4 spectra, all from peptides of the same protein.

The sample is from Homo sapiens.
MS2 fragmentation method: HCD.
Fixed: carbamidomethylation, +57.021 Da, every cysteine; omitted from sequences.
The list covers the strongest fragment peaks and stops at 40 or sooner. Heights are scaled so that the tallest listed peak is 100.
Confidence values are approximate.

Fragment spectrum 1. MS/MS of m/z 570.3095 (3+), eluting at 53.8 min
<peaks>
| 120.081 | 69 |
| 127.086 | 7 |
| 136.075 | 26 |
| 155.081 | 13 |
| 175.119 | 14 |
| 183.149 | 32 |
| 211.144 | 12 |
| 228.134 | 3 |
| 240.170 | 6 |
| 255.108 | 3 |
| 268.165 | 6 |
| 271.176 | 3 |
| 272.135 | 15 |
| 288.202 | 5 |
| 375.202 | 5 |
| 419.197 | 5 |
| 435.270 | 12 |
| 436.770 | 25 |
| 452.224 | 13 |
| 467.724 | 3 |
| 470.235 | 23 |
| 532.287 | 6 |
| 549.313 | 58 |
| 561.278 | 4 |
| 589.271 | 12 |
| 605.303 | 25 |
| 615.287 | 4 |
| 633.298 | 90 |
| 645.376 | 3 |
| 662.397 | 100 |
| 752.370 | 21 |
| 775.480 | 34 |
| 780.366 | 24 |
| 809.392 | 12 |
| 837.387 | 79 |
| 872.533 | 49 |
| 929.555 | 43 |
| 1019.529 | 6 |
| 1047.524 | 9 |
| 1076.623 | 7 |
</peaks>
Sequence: RDPTYFGPILNFLR
Probability correct: 0.99
Labelled peaks: 662.397 y5, 633.298 b5, 837.387 b7, 120.081 imm. F, 549.313 y4, 872.533 y7, 929.555 y8, 775.480 y6, 183.149 PI-CO internal, 136.075 imm. Y, 436.770 y7^2, 605.303 a5, 780.366 b6, 470.235 b4, 752.370 a6, 272.135 b2, 175.119 y1, 155.081 GP internal, 452.224 b4-H2O, 809.392 a7, 435.270 y3, 211.144 PI internal, 1047.524 b9, 1076.623 y9, 127.086 GP-CO internal, 268.165 GPI internal, 532.287 y4-NH3, 1019.529 a9, 419.197 b7^2, 288.202 y2, 375.202 LNF internal, 615.287 b5-H2O, 467.724 b8^2, 645.376 y5-NH3, 228.134 LN internal, 255.108 b2-NH3, 271.176 y2-NH3

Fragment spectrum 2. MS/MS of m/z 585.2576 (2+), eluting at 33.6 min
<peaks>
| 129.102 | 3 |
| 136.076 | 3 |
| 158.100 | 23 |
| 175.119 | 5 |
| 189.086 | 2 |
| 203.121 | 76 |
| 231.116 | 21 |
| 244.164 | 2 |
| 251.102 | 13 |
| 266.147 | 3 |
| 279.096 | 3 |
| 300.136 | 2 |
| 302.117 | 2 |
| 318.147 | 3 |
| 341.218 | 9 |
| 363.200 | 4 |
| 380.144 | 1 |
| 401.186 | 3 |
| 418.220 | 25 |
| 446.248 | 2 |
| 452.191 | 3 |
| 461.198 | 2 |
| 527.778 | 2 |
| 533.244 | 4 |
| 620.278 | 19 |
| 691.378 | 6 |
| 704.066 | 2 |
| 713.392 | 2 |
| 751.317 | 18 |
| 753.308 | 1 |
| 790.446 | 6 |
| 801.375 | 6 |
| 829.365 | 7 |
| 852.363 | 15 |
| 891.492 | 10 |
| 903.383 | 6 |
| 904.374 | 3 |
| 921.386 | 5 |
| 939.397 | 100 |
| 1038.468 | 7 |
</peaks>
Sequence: MVSTMSDGWR
Probability correct: 0.99
Labelled peaks: 939.397 y8, 203.121 a2, 418.220 y3, 231.116 b2, 620.278 y5, 751.317 y6, 852.363 y7, 1038.468 y9, 175.119 y1, 921.386 y8-H2O, 533.244 y4, 401.186 b4-H2O, 318.147 b3, 461.198 y8-H2O^2, 189.086 ST internal, 300.136 b3-H2O

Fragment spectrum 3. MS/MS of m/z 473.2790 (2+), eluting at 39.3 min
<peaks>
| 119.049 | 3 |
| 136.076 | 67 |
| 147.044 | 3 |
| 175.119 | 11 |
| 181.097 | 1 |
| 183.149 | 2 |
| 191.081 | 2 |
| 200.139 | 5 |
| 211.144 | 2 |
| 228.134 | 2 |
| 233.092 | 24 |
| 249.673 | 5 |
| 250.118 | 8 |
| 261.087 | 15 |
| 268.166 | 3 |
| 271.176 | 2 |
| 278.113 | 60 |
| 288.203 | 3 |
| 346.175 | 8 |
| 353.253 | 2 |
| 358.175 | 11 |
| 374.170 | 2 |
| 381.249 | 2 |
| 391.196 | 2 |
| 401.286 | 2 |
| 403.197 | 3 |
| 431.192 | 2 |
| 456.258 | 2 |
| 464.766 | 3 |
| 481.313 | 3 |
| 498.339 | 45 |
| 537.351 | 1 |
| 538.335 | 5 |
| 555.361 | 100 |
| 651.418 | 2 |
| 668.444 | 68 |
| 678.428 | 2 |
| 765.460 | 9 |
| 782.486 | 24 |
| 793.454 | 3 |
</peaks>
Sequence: YNIGPLIR
Probability correct: 0.99
Labelled peaks: 555.361 y5, 668.444 y6, 136.076 imm. Y, 278.113 b2, 498.339 y4, 782.486 y7, 261.087 b2-NH3, 175.119 y1, 765.460 y7-NH3, 250.118 a2, 249.673 y4^2, 538.335 y5-NH3, 200.139 NI-CO internal, 464.766 precursor-NH3^2, 288.203 y2, 481.313 y4-NH3, 268.166 IGP internal, 374.170 b3-NH3, 228.134 NI internal, 401.286 y3, 271.176 y2-NH3, 391.196 b3, 431.192 b4-NH3, 651.418 y6-NH3, 211.144 PL internal, 381.249 IGPL internal, 183.149 PL-CO internal

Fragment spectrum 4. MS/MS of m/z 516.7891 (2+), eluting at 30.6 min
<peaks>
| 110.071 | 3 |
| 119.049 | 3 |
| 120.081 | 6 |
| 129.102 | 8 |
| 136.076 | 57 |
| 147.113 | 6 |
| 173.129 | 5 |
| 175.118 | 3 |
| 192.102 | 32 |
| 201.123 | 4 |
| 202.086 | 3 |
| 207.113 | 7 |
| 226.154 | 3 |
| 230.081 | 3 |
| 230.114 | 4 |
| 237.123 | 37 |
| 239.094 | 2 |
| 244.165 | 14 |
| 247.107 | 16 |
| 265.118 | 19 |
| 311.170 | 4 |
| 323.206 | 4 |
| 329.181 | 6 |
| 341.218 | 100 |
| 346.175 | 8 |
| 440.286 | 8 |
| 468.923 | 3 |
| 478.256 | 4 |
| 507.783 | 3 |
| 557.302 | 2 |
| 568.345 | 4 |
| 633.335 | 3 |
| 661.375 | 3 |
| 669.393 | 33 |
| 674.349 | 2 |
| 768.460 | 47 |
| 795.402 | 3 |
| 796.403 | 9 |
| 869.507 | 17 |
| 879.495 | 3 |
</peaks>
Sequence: YTVTQVPPK
Probability correct: 0.99
Labelled peaks: 341.218 y3, 136.076 imm. Y, 768.460 y7, 237.123 a2, 669.393 y6, 265.118 b2, 869.507 y8, 247.107 b2-H2O, 244.165 y2, 440.286 y4, 346.175 b3-H2O, 129.102 y1-H2O, 329.181 VTQ internal, 147.113 y1, 173.129 TV-CO internal, 568.345 y5, 323.206 y3-H2O, 201.123 TV internal, 311.170 VTQ-H2O internal, 230.114 TQ internal, 507.783 precursor-H2O^2, 226.154 y2-H2O, 674.349 b6-H2O

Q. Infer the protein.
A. BTB/POZ domain-containing protein KCTD17 (KCTD17, Q8N5Z5).

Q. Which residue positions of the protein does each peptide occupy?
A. RDPTYFGPILNFLR (73-86), YNIGPLIR (108-115), YTVTQVPPK (126-134), MVSTMSDGWR (150-159).

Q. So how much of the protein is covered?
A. The sequence coverage is 41 of 314 residues, equal to 13%.